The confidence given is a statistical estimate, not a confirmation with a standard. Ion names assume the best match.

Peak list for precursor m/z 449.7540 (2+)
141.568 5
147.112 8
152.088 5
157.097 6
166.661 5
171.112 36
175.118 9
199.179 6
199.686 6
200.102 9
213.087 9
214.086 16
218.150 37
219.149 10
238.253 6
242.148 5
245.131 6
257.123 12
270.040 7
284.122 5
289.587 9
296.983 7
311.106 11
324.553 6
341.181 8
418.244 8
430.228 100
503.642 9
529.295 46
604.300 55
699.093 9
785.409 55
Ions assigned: y_1 +K 147.11, y_2 +A 218.15, y_4 +PD 430.23, y_5 +V 529.30, y_8 +GAQ 785.41, b_2 +LG 171.11, b_3 +A 242.15, int(AQ) 200.10, int(PD) 213.09, int(GAQ) 257.12, int(PDA) 284.12
Call: LGAQVPDAK
Assignment confidence: high, 99%
Other contenders: none close
Formula: C39H67N11O13
Calculated mass: 897.4920 Da
Precursor mass error: +1.6 ppm
Intensity explained: 61%
Cleavages seen: 7 of 8
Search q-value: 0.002
Neutral mass: 897.493 Da
Termini: one end was not made by the enzyme

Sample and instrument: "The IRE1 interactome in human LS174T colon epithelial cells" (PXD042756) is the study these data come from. Sampled organism(s): Homo sapiens. Experimental condition: strain: LS174T; material: colon epithelial cell line. Peptides were produced with trypsin as the protease. Instrument of acquisition: Q Exactive. Fragment peaks have been charge-reduced to 1+ wherever their charge could be determined.